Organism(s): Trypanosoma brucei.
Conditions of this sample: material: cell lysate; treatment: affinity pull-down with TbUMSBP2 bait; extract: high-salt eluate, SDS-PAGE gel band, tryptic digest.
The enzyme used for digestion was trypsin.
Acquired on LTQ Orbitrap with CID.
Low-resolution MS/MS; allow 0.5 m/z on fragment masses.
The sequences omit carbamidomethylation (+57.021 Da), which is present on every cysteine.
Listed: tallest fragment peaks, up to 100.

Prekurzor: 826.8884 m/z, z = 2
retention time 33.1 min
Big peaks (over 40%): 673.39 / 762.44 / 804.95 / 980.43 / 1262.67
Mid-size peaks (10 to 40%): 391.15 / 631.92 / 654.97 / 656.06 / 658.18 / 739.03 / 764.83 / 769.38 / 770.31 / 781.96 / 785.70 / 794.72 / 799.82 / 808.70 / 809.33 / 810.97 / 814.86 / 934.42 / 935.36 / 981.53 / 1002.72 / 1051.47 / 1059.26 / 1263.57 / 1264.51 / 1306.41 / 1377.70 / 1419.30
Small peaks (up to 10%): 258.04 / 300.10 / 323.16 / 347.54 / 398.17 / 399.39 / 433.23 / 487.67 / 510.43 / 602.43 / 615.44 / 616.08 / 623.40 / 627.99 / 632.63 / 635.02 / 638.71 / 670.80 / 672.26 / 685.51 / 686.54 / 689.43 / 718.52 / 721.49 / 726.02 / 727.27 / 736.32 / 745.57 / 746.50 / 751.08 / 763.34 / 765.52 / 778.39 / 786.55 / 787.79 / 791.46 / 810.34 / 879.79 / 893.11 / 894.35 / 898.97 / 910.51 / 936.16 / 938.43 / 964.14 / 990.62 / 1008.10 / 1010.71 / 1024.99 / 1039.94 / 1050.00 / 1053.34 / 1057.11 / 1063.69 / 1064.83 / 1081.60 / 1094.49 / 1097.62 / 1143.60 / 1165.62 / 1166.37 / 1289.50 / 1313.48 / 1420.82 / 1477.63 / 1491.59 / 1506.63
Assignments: y4 = 510.43, y5 +L = 623.40, y8 +PLM(+15.99) = 980.43, y9 +A = 1051.47, y10 +N = 1165.62, y11 +P = 1262.67, y11++ = 631.92, y12 +D = 1377.70, y12++ = 689.43, y13++ +C = 769.38, b3 +N(+0.98)CD = 391.15, b6 +PNA = 673.39, b10 = 1143.60, b11 +Y = 1306.41, b13 +IS = 1506.63, b2-H2O = 258.04, b6-NH3 = 656.06, b11-NH3 = 1289.50, y8 M+1 = 981.53, y11 M+1 = 1263.57
Ranked matches:
- N(+0.98)CDPNAPLM(+15.99)LYISK	99%
Monoisotopic mass: 1651.7586 Da | Precursor mass error: +2.2 ppm | Bonds covered: 10 of 13 | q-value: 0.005 | Protein's organism: Trypanosoma brucei